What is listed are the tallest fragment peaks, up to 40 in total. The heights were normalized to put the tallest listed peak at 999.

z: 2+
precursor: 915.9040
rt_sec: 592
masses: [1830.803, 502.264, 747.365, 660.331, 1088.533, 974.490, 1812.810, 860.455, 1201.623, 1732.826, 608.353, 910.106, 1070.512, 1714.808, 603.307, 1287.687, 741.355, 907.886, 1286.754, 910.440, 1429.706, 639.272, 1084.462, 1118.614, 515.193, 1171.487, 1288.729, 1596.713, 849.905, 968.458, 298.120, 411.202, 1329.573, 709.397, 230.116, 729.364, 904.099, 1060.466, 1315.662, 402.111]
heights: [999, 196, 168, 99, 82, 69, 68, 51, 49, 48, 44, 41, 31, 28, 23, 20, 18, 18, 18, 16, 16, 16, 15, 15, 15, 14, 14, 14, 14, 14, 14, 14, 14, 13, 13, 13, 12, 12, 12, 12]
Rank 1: FSS(ph)GGNLNNLSGTPETR [likely] / FS(ph)SGGNLNNLSGTPETR [unlikely]
The doubt is over which residue is modified.
Annotated peaks (top candidate): {"b3+": 402.111, "y4+": 502.264, "y5+": 603.307, "y6+": 660.331, "y7-H2O+": 729.364, "y7+": 747.365, "y8+": 860.455, "y9+": 974.490, "y10-H2O+": 1070.512, "b10+": 1084.462, "y10+": 1088.533, "b11+": 1171.487, "y11+": 1201.623, "y12+": 1315.662, "b13+": 1329.573, "y14+": 1429.706, "y15+": 1596.713, "parent+": 1830.803}

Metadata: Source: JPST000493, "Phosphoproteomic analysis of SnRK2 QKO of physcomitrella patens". Peptides were produced with trypsin as the protease. Instrument = TripleTOF 5600.